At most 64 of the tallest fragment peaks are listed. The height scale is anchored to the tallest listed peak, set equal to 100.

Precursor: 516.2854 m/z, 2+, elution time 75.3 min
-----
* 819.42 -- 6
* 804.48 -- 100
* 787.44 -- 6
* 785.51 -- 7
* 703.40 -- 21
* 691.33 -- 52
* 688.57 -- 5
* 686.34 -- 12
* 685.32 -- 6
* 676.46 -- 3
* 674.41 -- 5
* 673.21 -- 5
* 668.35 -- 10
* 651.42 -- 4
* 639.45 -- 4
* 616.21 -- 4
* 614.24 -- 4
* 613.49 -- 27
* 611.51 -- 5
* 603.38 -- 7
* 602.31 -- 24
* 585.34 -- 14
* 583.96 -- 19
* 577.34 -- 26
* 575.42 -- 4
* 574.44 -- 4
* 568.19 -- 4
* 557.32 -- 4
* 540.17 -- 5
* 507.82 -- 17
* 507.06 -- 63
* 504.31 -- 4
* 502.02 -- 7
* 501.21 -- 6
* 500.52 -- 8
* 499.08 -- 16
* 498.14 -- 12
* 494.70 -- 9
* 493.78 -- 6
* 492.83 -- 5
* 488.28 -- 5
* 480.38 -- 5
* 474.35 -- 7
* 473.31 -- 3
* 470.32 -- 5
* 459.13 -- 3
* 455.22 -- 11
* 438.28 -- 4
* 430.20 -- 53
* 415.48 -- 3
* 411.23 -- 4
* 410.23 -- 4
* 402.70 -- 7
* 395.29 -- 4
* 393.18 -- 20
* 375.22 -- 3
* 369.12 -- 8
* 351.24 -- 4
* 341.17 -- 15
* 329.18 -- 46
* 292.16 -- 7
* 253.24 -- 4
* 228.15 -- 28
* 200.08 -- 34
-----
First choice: (+57.02)-GILNFTPGR
Estimated confidence: 80%
Labelled peaks:
- 329.18: y3
- 430.20: y4
- 577.34: y5
- 691.33: y6
- 804.48: y7
- 228.15: b2
- 341.17: b3
- 455.22: b4
- 602.31: b5
- 703.40: b6
- 674.41: y6-NH3
- 787.44: y7-NH3
- 438.28: b4-NH3
- 585.34: b5-NH3
- 685.32: b6-H2O
- 686.34: b6-NH3
- 200.08: a2
- 507.06: precursor-H2O++
- 603.38: b5 iso1

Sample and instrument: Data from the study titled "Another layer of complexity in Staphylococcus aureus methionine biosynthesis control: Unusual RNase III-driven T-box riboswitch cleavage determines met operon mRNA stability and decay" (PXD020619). The material is from Staphylococcus aureus subsp. aureus str. Newman. The sample: strain: Newman; material: cells; medium: chemically defined medium without methionine; treatment: methionine addition after methionine deprivation; dose: 10 mM methionine; time: 240 min after methionine addition; method: Orbitrap Elite, label-free. Enzymatic digestion was performed using trypsin. Fragmentation by CID. Fragment masses are of low resolution, good to about 0.5 m/z.